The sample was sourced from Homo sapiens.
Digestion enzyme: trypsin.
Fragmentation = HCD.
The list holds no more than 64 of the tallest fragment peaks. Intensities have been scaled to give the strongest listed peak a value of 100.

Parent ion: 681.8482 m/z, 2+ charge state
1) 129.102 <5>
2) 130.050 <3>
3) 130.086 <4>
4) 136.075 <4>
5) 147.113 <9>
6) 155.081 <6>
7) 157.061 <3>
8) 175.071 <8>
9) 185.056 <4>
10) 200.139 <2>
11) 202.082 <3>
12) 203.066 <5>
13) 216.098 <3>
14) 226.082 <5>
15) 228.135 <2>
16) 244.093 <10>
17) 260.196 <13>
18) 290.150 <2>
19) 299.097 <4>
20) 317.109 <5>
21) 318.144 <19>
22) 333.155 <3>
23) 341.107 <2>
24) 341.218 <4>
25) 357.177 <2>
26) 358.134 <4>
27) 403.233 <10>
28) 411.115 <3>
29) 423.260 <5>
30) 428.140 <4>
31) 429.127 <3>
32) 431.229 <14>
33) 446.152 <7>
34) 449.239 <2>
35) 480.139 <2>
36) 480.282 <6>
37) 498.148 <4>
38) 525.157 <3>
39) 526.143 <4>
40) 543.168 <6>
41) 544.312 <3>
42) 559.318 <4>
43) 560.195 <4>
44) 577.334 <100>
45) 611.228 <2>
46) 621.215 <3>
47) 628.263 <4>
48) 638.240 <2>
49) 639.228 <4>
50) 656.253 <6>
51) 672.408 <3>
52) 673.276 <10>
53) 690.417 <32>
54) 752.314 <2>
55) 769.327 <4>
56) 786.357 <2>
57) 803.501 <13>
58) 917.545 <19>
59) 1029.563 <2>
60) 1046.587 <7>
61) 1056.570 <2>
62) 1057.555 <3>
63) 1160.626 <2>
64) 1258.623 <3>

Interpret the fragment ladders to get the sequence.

The neutral mass calculated from the precursor m/z 681.8482 and charge 2+ is 1361.682 Da.

y ions read from the C-terminal end; the starting point is water plus a proton (19.018):
y1 147.113: +128.095 = K
y2 260.196: +113.083 = L/I
y3 423.260: +163.064 = Y
y4 480.282: +57.022 = G
y5 577.334: +97.052 = P
y6 690.417: +113.083 = L/I
y7 803.501: +113.084 = L/I
y8 917.545: +114.044 = N
y9 1046.587: +129.042 = E
y10 1160.626: +114.039 = N
Gap from the last y ion to MH+: 202.06 = maybe A + M, or D + S; order not shown

Take a proton (1.007) as the start and read the b series from the N-terminus:
b2 203.066: +202.059 = maybe A + M, or D + S; order not shown
b3 317.109: +114.043 = N
b4 446.152: +129.043 = E
b5 560.195: +114.043 = N
b6 673.276: +113.081 = L/I
b7 786.357: +113.081 = L/I

The steps fix [gap 202.059]NENLLPGYLK, where a mass stands for residues that they leave open. Any L could be I.

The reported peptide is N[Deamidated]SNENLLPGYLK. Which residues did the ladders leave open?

- N[Deamidated]S: calculated 202.059, observed 202.059
Its calculated mass is 1361.683 Da, and the precursor gives 1361.682.

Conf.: fairly confident
Annotated peaks:
mz,ion
147.113,y1
260.196,y2
423.260,y3
480.282,y4
577.334,y5
690.417,y6
803.501,y7
917.545,y8
1046.587,y9
1160.626,y10
203.066,b2
317.109,b3
446.152,b4
560.195,b5
673.276,b6
786.357,b7
129.102,y1-H2O
130.086,y1-NH3
1029.563,y9-NH3
185.056,b2-H2O
299.097,b3-H2O
428.140,b4-H2O
429.127,b4-NH3
543.168,b5-NH3
656.253,b6-NH3
175.071,a2
155.081,int PG
200.139,int NL-CO
202.082,int SN
216.098,int NE-CO
226.082,int NE-H2O
228.135,int NL
244.093,int NE
318.144,int PGY
341.218,int NLL
357.177,int ENL
358.134,int NEN
431.229,int LPGY
136.075,imm. Y